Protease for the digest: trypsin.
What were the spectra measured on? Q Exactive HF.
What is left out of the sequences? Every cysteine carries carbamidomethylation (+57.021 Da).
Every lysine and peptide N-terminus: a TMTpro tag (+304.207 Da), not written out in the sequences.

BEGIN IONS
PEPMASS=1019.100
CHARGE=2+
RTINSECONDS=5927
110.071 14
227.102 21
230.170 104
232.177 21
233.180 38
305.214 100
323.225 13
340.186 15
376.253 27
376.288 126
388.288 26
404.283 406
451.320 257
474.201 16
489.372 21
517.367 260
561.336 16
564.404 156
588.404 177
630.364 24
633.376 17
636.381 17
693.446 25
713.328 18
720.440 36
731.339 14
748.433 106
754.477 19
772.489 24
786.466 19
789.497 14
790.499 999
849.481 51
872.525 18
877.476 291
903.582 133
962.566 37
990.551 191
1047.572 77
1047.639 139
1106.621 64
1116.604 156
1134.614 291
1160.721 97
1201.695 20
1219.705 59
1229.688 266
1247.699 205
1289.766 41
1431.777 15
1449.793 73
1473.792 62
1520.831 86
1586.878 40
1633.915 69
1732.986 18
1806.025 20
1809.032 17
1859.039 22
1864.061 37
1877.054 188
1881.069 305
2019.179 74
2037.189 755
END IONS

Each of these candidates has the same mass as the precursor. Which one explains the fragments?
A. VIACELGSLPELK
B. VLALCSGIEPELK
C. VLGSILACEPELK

Answer: A (VIACELGSLPELK).

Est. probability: 99%
Ion assignments: internal-PE (227.102), cleaved tag (305.214), internal-LPE (340.186), a1 (376.288), b1 (404.283), y1 (451.320), internal-IACE (474.201), a2 (489.372), b2 (517.367), y2 (564.404), b3 (588.404), y9-H2O++ (636.381), y3 (693.446), a4 (720.440), b4 (748.433), y4-H2O (772.489), y4 (790.499), a5 (849.481), b5 (877.476), y5 (903.582), a6 (962.566), b6 (990.551), y7 (1047.639), a8 (1106.621), b8-H2O (1116.604), b8 (1134.614), y8 (1160.721), a9 (1219.705), b9-H2O (1229.688), b9 (1247.699), y9 (1289.766), y10-H2O (1431.777), y10 (1449.793), b11 (1473.792), y11 (1520.831), b12 (1586.878), y12 (1633.915), parent (2037.189)